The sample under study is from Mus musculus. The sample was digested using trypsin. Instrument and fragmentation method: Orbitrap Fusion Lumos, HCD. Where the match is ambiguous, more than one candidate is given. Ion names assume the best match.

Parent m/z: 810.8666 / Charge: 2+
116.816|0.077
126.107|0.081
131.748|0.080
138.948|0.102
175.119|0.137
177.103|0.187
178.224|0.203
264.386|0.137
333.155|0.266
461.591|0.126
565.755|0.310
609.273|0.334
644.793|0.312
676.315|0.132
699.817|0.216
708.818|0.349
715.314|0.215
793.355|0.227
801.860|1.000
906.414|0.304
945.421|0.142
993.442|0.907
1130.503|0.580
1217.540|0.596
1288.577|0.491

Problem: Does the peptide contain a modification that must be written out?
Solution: Yes, the peptide is modified: carbamidomethylation on C10.

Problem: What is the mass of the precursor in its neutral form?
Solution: The calculation (m/z − 1.00728) × 2 returns 1619.719 Da.

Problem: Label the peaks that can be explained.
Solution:
- 175.119: y1
- 676.315: y6
- 906.414: y8
- 993.442: y9
- 1130.503: y10
- 565.755: y10 2+
- 1217.540: y11
- 609.273: y11 2+
- 1288.577: y12
- 644.793: y12 2+
- 708.818: y13 2+
- 333.155: b3
- 715.314: b7
- 945.421: b9
- 699.817: y13-H2O 2+
- 177.103: a2
- 801.860: p-H2O 2+

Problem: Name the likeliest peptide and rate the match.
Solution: GFQASHSTEC(+57.02)GGQVR 99%

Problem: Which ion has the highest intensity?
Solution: Assignment for m/z 801.860: p-H2O 2+, i.e. the whole peptide after loss of water.

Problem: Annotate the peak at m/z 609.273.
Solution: m/z 609.273, ion y11 2+, the last 11 residues (SHSTECGGQVR), charge 2+.